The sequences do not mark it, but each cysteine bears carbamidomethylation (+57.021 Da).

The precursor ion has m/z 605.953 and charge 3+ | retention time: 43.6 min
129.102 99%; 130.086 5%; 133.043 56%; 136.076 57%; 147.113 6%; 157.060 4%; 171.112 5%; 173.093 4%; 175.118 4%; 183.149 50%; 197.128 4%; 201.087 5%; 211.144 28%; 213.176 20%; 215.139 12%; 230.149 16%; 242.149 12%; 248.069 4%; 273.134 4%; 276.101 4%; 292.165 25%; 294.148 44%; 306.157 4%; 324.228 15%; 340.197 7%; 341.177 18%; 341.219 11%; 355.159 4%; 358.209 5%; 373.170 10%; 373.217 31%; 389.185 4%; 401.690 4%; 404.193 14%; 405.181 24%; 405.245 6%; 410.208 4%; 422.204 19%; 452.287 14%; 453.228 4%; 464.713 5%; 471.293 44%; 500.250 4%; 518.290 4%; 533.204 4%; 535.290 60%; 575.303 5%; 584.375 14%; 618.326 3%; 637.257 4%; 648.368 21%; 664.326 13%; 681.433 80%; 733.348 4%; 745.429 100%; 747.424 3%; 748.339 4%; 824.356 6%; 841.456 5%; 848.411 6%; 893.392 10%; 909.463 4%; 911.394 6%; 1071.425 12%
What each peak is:
ion	m/z
y6	745.43
y1-H2O	129.10
y6-CH4SO	681.43
y4	535.29
immonium Y	136.08
immonium C(cam)	133.04
PI-CO internal	183.15
y2	294.15
y4-CH4SO	471.29
y6 2+	373.22
PI internal	211.14
b2	292.17
y3-NH3	405.18
y5	648.37
y3	422.20
y2-CH4SO	230.15
PIL internal	324.23
y5-CH4SO	584.38
PILQ internal	452.29
y3-H2O	404.19
b6	664.33
LQ internal	242.15
b9	1071.43
y6-CH4SO 2+	341.22
b8-H2O	893.39
LGSD internal	373.17
b8	911.39
y1	147.11
b3	405.25
b7	824.36
y3-CH4SO	358.21
y1-NH3	130.09
y7-CH4SO	841.46
LG internal	171.11
CS internal	248.07
QM[Oxidation] internal	276.10
y7 2+	453.23
LQM[Oxidation] internal	389.19
Putative peptide: YKLGSDCSCPILQM[Oxidation]K - near certain
Formula: C76H126N20O25S3
Matched intensity: 86%
From protein: Uncharacterized protein (DPMN_108189, A0A9D4QKP6)
Residues whose order the peaks leave open: Y1-K2, G4-D6

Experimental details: The biological material was derived from Dreissena polymorpha. Digested with trypsin. What were the spectra measured on? Q Exactive HF.